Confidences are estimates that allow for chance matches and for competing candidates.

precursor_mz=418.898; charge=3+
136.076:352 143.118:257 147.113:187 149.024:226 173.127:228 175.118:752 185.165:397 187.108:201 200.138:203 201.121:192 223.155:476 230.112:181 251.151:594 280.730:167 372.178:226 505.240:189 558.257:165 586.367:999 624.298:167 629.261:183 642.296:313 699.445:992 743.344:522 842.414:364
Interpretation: LSVIVTHSNER
Probability: 99%
Also possible: none found
Mods: none
Elemental formula: C53H91N17O18
Intensity explained: 33%
Protein match: BAG family molecular chaperone regulator 1 (Bag1, Q60739)
Residues: 154-164
Measured neutral mass: 1253.672 Da
Residues the ladder does not order: L1-S2, V3-I4, S8-E10
Interpreted peaks:
ion	m/z
a2	173.127
y1	175.118
b2	201.121
y6^2+	372.178
y4	505.240
y5	642.296
y6	743.344
y7	842.414

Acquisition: Sample: Mus musculus. Protease for the digest: trypsin. Precursors were fragmented using HCD; instrument: Orbitrap Exploris 480.